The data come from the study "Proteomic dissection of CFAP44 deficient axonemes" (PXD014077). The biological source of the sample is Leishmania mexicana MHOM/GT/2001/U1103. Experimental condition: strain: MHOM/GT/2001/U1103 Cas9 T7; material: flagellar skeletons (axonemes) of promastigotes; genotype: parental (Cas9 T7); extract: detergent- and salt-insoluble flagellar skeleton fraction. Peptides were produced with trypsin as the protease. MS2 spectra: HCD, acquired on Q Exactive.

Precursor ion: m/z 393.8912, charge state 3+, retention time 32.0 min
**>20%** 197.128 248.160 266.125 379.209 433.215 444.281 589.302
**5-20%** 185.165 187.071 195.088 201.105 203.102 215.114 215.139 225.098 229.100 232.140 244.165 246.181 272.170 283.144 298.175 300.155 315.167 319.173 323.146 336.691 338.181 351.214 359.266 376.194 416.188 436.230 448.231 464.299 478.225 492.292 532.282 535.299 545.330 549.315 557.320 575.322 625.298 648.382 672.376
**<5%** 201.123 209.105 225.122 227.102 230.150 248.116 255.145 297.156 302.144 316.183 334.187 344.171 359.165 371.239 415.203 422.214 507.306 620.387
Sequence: GHALLVGVGGSGR, 99%
Molecular formula: C50H86N18O15; Error: -0.2 ppm; From protein: Dynein heavy chain (LMXM_14_1060, E9APV2); Protein positions: 2386-2398; Precursor neutral mass: 1178.652 Da; Order not shown by the fragments: G1-H2, G12-R13
Annotated peaks: 195.088 = b(2) | 209.105 = internal-HA | 215.114 = y(2)-NH3 | 232.140 = y(2) | 248.116 = b(3)-H2O | 266.125 = b(3) | 302.144 = y(3)-NH3 | 319.173 = y(3) | 351.214 = a(4) | 359.165 = y(4)-NH3 | 376.194 = y(4) | 379.209 = b(4) | 415.203 = y(5)-H2O | 416.188 = y(5)-NH3 | 433.215 = y(5) | 464.299 = a(5) | 492.292 = b(5) | 532.282 = y(6) | 589.302 = y(7) | 620.387 = a(7) | 648.382 = b(7)